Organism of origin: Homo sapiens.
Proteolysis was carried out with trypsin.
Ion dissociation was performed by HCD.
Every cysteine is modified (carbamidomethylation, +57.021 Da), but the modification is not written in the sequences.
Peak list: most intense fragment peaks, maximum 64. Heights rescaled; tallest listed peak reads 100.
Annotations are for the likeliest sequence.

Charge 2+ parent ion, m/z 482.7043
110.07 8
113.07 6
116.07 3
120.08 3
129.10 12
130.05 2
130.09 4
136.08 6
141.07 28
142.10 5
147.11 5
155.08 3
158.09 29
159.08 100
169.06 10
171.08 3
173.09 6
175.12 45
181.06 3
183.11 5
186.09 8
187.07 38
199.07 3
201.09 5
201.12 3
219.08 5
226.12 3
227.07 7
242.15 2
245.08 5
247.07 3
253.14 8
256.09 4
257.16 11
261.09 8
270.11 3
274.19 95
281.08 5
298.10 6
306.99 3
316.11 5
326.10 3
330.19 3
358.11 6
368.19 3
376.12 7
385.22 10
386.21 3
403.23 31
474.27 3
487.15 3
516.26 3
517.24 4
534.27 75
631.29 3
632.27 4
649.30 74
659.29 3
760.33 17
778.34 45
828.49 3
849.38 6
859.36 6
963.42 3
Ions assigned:
175.12 → y1 +R
274.19 → y2 +V
403.23 → y3 +E
534.27 → y4 +M
649.30 → y5 +D
778.34 → y6 +E
849.38 → y7 +A
187.07 → b2 +N[Deamidated]A
316.11 → b3 +E
158.09 → y1-NH3
257.16 → y2-NH3
385.22 → y3-H2O
386.21 → y3-NH3
516.26 → y4-H2O
517.24 → y4-NH3
631.29 → y5-H2O
632.27 → y5-NH3
760.33 → y6-H2O
169.06 → b2-H2O
298.10 → b3-H2O
159.08 → a2
173.09 → internal AE-CO
201.09 → internal AE
219.08 → internal DM-CO
227.07 → internal ED-H2O
245.08 → internal ED
247.07 → internal DM
261.09 → internal ME
358.11 → internal EDM-H2O
376.12 → internal EDM
ID: N[Deamidated]AEDMEVR
Chance of being right: 99%
Next best: -
Formula: C37H61N11O17S | Precursor mass error: -2.8 ppm | Backbone bonds with an ion: 7 of 7 | Neutral mass: 963.394 Da | Order not fixed by the main ion series: none